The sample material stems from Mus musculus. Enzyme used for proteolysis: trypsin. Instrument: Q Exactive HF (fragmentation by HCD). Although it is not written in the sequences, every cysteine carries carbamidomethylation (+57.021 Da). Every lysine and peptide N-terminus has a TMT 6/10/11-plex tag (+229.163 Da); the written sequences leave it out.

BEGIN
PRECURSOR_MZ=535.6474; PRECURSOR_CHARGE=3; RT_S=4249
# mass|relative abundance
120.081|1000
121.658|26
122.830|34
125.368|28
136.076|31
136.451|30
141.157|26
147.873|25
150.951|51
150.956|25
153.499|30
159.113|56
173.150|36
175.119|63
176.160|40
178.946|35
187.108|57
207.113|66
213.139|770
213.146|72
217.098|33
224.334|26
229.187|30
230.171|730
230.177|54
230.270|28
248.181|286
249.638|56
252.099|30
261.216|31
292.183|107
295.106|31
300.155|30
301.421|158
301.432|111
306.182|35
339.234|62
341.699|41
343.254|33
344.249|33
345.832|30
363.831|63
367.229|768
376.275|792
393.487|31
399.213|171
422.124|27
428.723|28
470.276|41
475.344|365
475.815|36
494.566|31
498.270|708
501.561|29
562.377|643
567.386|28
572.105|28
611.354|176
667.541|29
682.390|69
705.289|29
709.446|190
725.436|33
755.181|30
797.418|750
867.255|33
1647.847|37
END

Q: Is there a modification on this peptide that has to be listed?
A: Nope.

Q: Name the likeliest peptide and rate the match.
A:
- HMLADVFSVK - very high

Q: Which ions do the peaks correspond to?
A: 376.275 = y1, 475.344 = y2, 562.377 = y3, 709.446 = y4, 367.229 = b1, 498.270 = b2, 249.638 = b2++, 611.354 = b3, 306.182 = b3++, 682.390 = b4, 341.699 = b4++, 797.418 = b5, 399.213 = b5++, 339.234 = a1, 470.276 = a2, 159.113 = internal-SV-CO, 187.108 = internal-SV, 300.155 = internal-LAD, 120.081 = imm F, 230.171 = tag ion